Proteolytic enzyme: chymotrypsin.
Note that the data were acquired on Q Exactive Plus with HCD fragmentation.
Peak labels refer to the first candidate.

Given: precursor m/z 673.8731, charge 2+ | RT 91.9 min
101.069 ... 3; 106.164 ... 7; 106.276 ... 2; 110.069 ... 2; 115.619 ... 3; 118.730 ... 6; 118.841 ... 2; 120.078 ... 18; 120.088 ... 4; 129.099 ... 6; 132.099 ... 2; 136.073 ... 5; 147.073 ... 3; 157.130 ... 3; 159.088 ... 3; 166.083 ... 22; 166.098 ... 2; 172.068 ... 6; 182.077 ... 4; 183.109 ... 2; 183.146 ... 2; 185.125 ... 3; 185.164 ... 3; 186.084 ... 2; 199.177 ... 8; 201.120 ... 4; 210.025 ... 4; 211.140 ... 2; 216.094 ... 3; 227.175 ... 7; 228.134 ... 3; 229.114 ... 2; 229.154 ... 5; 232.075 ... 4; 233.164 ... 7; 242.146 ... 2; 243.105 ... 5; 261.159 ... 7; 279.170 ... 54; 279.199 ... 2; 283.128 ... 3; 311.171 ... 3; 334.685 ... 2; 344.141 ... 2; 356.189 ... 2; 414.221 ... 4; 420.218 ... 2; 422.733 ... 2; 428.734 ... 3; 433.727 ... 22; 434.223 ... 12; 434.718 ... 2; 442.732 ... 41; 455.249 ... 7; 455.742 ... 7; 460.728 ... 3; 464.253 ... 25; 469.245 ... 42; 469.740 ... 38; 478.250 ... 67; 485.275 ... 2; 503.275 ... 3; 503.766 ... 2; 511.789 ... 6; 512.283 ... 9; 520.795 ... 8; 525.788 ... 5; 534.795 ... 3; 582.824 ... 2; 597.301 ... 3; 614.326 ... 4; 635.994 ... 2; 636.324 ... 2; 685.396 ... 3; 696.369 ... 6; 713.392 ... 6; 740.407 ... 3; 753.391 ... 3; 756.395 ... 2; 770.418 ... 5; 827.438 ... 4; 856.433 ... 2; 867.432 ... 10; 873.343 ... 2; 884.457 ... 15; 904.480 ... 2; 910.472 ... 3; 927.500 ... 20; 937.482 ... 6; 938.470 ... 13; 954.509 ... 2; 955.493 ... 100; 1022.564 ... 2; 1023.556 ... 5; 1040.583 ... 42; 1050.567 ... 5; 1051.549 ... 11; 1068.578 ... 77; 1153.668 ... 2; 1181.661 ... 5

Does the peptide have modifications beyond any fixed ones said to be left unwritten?
No, nothing to report.

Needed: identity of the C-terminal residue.
It is phenylalanine (F).

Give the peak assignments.
279.170 y2, 614.326 b5, 713.392 b6, 770.418 b7, 884.457 b8, 442.732 b8²⁺, 955.493 b9, 478.250 b9²⁺, 1068.578 b10, 534.795 b10²⁺, 1181.661 b11, 261.159 y2-H2O, 311.171 b3-H2O, 597.301 b5-NH3, 696.369 b6-NH3, 753.391 b7-NH3, 867.432 b8-NH3, 433.727 b8-H2O²⁺, 434.223 b8-NH3²⁺, 937.482 b9-H2O, 938.470 b9-NH3, 469.245 b9-H2O²⁺, 469.740 b9-NH3²⁺, 1050.567 b10-H2O, 1051.549 b10-NH3, 525.788 b10-H2O²⁺, 582.824 b11-NH3²⁺, 685.396 a6, 927.500 a9, 1040.583 a10, 1153.668 a11, 227.175 int IL, 356.189 int GNAI

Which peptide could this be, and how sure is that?
- QSLREVGNAILF (99%)

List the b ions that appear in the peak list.
b5, b6, b7, b8, b9, b10 and b11.

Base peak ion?
Ion b9 is the peak at m/z 955.493: the first 9 residues (QSLREVGNA), charge 1+.

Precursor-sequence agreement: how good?
The mass error is -2.8 ppm, as the calculated m/z is 673.8750.

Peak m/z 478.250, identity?
m/z 478.250 is b9²⁺: the first 9 residues (QSLREVGNA), charge 2+.